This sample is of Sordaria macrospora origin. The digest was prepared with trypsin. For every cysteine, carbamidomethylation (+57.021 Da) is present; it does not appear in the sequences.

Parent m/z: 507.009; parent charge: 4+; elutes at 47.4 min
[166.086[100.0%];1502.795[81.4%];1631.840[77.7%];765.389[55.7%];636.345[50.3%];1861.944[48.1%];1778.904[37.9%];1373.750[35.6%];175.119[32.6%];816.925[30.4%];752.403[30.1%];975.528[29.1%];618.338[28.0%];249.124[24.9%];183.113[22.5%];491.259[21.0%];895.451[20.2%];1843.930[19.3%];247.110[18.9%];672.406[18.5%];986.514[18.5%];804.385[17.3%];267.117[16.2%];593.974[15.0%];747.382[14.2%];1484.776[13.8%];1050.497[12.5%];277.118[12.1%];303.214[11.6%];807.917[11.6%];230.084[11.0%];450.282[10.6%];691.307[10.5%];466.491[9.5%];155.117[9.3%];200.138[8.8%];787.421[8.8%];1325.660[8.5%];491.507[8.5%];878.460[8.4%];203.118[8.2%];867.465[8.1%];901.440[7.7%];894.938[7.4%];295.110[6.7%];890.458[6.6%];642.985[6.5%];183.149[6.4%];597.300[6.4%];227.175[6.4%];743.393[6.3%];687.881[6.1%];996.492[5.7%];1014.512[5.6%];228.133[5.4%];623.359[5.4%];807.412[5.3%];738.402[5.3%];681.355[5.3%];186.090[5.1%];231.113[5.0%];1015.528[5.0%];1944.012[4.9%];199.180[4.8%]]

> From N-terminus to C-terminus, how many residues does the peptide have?
It has 16 residues.

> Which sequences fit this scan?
{"VM(+15.99)FEEERLPIEEGFKR": "99%"}

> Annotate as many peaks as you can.
y(1) = 175.119 | b(2)-CH4SO = 183.113 | b(2) = 247.110 | int. FE-CO = 249.124 | int. M(+15.99)F-CO = 267.117 | int. FE = 277.118 | int. M(+15.99)F = 295.110 | y(2) = 303.214 | y(3) = 450.282 | y(5)-H2O = 618.338 | y(5) = 636.345 | y(12)-NH3²⁺ = 743.393 | y(6)-H2O = 747.382 | y(6) = 765.389 | y(13)-H2O²⁺ = 807.412 | y(8) = 975.528 | b(8) = 1050.497 | y(11) = 1373.750 | y(12)-H2O = 1484.776 | y(12) = 1502.795 | y(13) = 1631.840 | y(14) = 1778.904 | y(15)-CH4SO = 1861.944

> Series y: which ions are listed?
y1, y2, y3, y5, y6, y8, y11, y12, y13 and y14.

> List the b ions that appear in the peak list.
b2 and b8.

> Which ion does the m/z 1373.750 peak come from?
m/z: 1373.750 | Ion: y(11) | Description: the last 11 residues (ERLPIEEGFKR), charge 1+